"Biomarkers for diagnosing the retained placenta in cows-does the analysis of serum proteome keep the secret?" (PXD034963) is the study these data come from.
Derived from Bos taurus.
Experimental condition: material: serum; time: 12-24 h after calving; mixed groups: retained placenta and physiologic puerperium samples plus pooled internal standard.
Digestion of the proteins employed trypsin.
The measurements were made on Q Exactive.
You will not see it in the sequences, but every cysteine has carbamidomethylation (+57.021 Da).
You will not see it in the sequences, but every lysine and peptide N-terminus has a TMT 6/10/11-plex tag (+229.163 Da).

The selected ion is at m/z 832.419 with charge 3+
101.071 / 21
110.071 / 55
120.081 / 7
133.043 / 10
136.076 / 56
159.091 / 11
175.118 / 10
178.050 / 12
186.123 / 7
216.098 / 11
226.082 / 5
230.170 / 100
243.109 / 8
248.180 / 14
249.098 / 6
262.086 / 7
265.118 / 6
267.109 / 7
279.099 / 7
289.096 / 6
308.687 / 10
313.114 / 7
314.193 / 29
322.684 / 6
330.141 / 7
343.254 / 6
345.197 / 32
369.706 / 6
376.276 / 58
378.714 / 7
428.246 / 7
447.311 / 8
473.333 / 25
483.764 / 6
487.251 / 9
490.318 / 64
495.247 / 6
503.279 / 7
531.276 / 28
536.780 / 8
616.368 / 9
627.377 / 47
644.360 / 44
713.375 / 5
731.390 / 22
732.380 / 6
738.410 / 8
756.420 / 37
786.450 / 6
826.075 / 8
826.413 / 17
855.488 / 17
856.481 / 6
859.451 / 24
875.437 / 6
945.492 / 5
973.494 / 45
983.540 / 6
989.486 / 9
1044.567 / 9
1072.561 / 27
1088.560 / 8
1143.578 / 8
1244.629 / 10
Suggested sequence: none found